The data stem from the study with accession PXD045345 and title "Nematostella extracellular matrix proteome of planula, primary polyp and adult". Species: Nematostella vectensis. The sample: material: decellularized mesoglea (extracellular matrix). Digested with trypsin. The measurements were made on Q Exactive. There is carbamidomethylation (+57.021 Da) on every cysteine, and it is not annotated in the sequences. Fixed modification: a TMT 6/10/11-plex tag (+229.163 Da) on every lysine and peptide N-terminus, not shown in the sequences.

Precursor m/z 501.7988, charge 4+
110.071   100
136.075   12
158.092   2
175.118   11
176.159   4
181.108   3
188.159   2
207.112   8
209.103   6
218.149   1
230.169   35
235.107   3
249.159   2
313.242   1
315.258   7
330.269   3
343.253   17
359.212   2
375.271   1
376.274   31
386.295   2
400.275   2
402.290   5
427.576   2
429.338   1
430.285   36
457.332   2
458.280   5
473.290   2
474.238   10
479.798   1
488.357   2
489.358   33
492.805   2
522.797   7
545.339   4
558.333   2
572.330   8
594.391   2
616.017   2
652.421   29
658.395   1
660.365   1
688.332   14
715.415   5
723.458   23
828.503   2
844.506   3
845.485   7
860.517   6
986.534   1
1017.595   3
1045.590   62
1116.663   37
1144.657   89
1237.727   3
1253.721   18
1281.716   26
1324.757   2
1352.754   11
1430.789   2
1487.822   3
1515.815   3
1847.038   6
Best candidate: EDVDKVHAYLK [99%]
Modifications: only the fixed ones
Formula: C83[13C]12H153N18[15N]3O25
Monoisotopic mass: 2003.1660 Da
Precursor mass error: +0.0 ppm
Intensity explained: 78%
Bond coverage: 9 of 10
Protein: K Homology domain-containing protein (NEMVEDRAFT_v1g211503, A7SFJ6)
Position in protein: 460-470
Species: Nematostella vectensis
Measured neutral mass: 2003.166 Da
Ions assigned:
imm H: 110.071
b_6: 1144.657
b_5: 1045.590
a_6: 1116.663
cleaved tag: 230.169
y_2: 489.358
y_1: 376.274
y_3: 652.421
b_7: 1281.716
y_4: 723.458
a_7: 1253.721
b_4: 688.332
imm Y: 136.075
b_8: 1352.754
b_2: 474.238
internal-AY-28: 207.112
y_5: 860.517
internal-HA: 209.103
a_5: 1017.595
internal-HA-28: 181.108
a_9: 1487.822
b_9: 1515.815
internal-AY: 235.107
a_8: 1324.757
internal-KV: 457.332
b_1: 359.212
internal-KVH: 594.391
internal-DK: 473.290
internal-KV-28: 429.338